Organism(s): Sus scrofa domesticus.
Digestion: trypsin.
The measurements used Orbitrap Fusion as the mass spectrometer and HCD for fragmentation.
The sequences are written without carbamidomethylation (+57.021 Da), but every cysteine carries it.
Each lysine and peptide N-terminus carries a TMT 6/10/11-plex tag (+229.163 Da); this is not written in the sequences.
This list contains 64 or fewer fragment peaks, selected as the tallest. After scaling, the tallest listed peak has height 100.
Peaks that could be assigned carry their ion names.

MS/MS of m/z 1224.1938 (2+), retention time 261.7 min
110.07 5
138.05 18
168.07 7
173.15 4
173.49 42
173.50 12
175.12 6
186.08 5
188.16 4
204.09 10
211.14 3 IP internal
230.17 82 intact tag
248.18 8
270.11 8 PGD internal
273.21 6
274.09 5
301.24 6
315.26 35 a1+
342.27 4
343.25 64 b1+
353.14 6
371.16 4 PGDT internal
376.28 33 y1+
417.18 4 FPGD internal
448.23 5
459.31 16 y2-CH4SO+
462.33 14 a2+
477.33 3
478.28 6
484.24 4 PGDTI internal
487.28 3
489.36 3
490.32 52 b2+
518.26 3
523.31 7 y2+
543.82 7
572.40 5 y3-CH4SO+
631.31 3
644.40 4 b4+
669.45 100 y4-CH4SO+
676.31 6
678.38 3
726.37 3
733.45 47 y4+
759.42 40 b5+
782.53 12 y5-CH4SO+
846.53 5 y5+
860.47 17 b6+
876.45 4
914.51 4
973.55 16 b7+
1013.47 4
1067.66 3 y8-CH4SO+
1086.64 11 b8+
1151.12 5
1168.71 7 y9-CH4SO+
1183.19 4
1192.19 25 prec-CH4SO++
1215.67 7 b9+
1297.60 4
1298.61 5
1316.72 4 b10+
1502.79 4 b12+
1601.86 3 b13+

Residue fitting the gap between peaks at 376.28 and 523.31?
The gap comes to 147.03. The residue that fits is methionine (M) with oxidation, residue mass 147.04.

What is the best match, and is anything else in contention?
IFPGDTILETGEVIPLM(ox)K
Conf.: very high

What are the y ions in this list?
y1, y2, y4 and y5.

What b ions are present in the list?
b1, b2, b4, b5, b6, b7, b8, b9, b10, b12 and b13.